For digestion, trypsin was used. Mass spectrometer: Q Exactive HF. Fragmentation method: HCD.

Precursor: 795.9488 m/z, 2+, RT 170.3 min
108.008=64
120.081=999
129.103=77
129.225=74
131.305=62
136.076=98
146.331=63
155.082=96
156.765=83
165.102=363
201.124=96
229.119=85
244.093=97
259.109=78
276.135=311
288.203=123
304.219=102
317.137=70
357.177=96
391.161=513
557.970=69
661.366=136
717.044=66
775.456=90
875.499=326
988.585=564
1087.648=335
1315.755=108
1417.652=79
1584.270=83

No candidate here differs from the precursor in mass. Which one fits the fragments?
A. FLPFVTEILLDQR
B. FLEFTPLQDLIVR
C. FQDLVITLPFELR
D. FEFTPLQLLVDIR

Candidate C. b and y ions that find a matching peak: 0 for A, 0 for B, 8 for C and 1 for D.

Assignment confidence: 99%
Assigned peaks:
- immonium F, 120.081
- y8, 988.585
- b3, 391.161
- y9, 1087.648
- y7, 875.499
- b2, 276.135
- y5, 661.366
- y2, 288.203
- y11, 1315.755
- internal-QD, 244.093
- internal-QDL, 357.177
- internal-DL-CO, 201.124
- internal-DL, 229.119
- b2-NH3, 259.109